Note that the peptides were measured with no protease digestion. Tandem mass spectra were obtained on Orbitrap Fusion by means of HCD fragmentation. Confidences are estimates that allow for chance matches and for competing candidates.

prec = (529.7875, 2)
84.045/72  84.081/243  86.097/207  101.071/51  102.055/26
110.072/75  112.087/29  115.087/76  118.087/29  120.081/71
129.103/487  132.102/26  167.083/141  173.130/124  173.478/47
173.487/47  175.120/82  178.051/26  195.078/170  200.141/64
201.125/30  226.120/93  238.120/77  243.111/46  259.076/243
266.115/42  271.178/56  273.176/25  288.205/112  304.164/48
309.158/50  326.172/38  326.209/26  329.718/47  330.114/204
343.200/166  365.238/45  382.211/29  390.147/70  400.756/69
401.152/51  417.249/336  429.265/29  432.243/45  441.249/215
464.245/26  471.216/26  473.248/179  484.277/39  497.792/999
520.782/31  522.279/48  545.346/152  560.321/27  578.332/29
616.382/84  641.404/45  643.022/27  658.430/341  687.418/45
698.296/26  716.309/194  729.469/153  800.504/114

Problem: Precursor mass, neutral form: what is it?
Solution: 1057.560 Da, where the mass equals 2 times (m/z − 1.00728).

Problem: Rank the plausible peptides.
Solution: [-17.0265]-QM[+15.9949]AAKLERL
Certainty: 95%
Alternatives: none found

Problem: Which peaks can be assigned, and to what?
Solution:
* 84.05 = a1
* 84.08 = Imm-K-NH3
* 86.10 = Imm-L/I
* 101.07 = Imm-Q
* 102.06 = Imm-E
* 112.09 = Imm-R-NH3
* 132.10 = y1
* 195.08 = b2-CH4SO
* 259.08 = b2
* 266.12 = b3-CH4SO
* 271.18 = y2-NH3
* 288.21 = y2
* 329.72 = y5²⁺
* 330.11 = b3
* 365.24 = y6²⁺
* 400.76 = y7²⁺
* 401.15 = b4
* 417.25 = y3
* 464.25 = b8²⁺
* 497.79 = precursor-CH4SO²⁺
* 520.78 = precursor-H2O²⁺
* 578.33 = b6-CH4SO
* 641.40 = y5-NH3
* 658.43 = y5
* 729.47 = y6
* 800.50 = y7

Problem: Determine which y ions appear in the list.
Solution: y1, y2, y3, y5, y6 and y7.